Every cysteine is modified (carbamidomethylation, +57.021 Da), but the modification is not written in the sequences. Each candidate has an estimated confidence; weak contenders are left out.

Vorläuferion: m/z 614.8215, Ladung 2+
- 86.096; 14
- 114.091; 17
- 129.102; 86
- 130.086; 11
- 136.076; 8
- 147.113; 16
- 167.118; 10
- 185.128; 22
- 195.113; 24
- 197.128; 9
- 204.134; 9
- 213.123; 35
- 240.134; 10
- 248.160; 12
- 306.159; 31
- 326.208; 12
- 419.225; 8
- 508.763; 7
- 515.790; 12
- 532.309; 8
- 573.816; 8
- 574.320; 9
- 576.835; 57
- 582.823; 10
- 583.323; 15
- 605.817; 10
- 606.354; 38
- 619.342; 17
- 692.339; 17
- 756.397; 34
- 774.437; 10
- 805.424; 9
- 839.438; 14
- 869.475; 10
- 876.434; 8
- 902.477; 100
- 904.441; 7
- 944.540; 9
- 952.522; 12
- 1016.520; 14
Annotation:
- 147.113: y1 +K
- 248.160: y2 +T
- 532.309: y5 +GNL
- 619.342: y6 +S
- 756.397: y7 +H
- 1016.520: y9 +LM[Oxidation]
- 508.763: y9^2
- 213.123: b2 +[Acetyl]-VA
- 326.208: b3 +L
- 129.102: y1-H2O
- 130.086: y1-NH3
- 839.438: y8-CH4SO
- 952.522: y9-CH4SO
- 195.113: b2-H2O
- 114.091: a1
- 185.128: a2
- 582.823: precursor-CH4SO^2
- 605.817: precursor-H2O^2
- 86.096: immonium L/I
- 583.323: precursor-CH4SO^2 M+1
Leading candidate: [Acetyl]-VALM[Oxidation]HSGNLTK (fairly confident, 85%)
PTMs: acetylation on the N-terminus and oxidation on M4; Chemical formula: C52H89N15O17S; Theoretical neutral mass: 1227.6282 Da; Mass error: +0.2 ppm; Intensity explained: 51%; Bond coverage: 7 of 10; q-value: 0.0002; Observed mass: 1227.628 Da; Order taken from the database: V1-A2, G7-L9

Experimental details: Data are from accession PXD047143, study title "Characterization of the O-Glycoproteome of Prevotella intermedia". Species sampled: Prevotella intermedia ATCC 25611 = DSM 20706. Prevotella intermedia was fractionated into membrane, soluble, detergent-extracted inner membrane and outer membrane vesicle samples to characterise its O-glycoproteome. Some membrane and vesicle samples were partially deglycosylated with trifluoromethanesulfonic acid. Proteins were separated by SDS-PAGE into 12 gel segments, digested and analysed by LC-MS/MS. Protein digestion was performed with trypsin. The instrument in this experiment was Orbitrap Fusion Lumos.